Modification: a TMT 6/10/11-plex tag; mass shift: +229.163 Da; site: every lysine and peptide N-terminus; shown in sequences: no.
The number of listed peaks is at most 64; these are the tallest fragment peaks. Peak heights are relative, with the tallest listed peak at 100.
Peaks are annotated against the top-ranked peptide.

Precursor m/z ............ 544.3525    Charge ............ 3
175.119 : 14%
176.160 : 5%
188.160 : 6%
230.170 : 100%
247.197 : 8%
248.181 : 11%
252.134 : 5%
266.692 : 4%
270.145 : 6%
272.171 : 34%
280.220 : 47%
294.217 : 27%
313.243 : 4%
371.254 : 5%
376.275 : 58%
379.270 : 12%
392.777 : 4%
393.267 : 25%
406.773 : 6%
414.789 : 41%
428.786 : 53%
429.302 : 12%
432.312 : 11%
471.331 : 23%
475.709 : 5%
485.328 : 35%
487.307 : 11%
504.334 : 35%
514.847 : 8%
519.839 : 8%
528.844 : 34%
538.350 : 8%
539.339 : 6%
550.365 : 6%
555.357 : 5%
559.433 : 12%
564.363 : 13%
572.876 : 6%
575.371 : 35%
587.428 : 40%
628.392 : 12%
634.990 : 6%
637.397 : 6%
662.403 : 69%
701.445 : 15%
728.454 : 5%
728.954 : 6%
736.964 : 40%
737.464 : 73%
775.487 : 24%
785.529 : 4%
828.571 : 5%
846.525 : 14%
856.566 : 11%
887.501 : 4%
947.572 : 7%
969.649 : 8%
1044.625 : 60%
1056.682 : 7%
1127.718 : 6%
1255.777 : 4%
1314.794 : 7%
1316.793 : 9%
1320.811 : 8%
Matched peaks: {"376.275": "y1", "504.334": "y2", "575.371": "y3", "662.403": "y4", "775.487": "y5", "846.525": "y6", "947.572": "y7", "1044.625": "y8", "587.428": "b1", "294.217": "b1^2", "785.529": "b3", "393.267": "b3^2", "856.566": "b4", "428.786": "b4^2", "969.649": "b5", "485.328": "b5^2", "1056.682": "b6", "528.844": "b6^2", "1127.718": "b7", "564.363": "b7^2", "1255.777": "b8", "628.392": "b8^2", "487.307": "y2-17", "519.839": "b6-18^2", "555.357": "b7-18^2", "559.433": "a1", "828.571": "a4", "538.350": "precursor-18^3", "252.134": "internal PTA-18", "270.145": "internal PTA", "230.170": "cleaved tag"}
Candidate: KPTALSAQK (confidence 99%)
Mods: only the fixed ones
Formula: C65[13C]12H134N15[15N]3O19
Calculated mass: 1630.0386 Da
Error: -1.8 ppm
Backbone bonds with an ion: 8 of 8
Source protein: MOB kinase activator-like 3 (Mob3, Q9VL13)
Order taken from the database: none

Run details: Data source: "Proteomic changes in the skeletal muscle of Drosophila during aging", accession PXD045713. The sample was taken from Drosophila melanogaster. Recorded for this sample: run type: fraction series; strain: w1118; material: thorax (skeletal muscle), male; mixed conditions: age 1 week and 8 weeks; fraction: 10. Protein cleavage by trypsin. Fragmentation: HCD; instrument: Orbitrap Fusion.